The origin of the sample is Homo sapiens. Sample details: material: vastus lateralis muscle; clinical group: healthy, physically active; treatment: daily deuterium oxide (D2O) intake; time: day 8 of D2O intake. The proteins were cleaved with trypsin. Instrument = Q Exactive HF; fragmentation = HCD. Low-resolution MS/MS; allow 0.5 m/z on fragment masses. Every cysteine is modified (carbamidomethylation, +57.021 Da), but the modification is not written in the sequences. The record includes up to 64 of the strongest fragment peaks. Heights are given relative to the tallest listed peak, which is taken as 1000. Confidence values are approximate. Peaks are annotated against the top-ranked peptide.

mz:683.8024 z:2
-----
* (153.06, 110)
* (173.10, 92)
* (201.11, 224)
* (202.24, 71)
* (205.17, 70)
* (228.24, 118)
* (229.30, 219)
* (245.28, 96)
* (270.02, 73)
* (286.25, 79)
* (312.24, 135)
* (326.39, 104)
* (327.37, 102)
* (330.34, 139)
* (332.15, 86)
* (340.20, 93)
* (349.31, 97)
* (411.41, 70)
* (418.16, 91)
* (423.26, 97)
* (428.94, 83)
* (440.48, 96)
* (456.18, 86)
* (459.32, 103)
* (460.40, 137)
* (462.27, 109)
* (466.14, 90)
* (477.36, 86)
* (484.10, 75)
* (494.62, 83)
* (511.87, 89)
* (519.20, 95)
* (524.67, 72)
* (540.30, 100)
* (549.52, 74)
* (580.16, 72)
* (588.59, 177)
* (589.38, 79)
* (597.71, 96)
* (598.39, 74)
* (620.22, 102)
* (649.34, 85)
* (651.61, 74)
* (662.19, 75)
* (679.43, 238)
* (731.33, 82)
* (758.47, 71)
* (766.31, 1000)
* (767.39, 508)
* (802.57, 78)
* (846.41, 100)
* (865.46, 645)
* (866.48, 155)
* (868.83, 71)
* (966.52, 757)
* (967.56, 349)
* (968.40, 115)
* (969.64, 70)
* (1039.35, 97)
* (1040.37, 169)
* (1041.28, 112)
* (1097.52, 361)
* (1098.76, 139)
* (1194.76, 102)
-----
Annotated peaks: 173.10 (b1), 201.11 (y2-NH3), 270.02 (b2), 332.15 (y3-NH3), 340.20 (y6^2), 349.31 (y3), 459.32 (y4-H2O), 477.36 (y4), 549.52 (y10^2), 662.19 (y6-NH3), 679.43 (y6), 766.31 (y7), 767.39 (y7 13C), 865.46 (y8), 866.48 (y8 13C), 966.52 (y9), 967.56 (y9 13C), 1097.52 (y10), 1194.76 (y11)
Rank 1: (carb)-EPMTVSSDQMAK, 90%
Mods: carbamylation on the N-terminus; Calculated mass: 1365.5905 Da; Share of listed intensity explained: 53%; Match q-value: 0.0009; From protein: Carbonic anhydrase 3 (CA3, P07451); Protein positions: 213-224; Observed mass: 1365.590 Da; Residues whose order the peaks leave open: S7-D8, M10-K12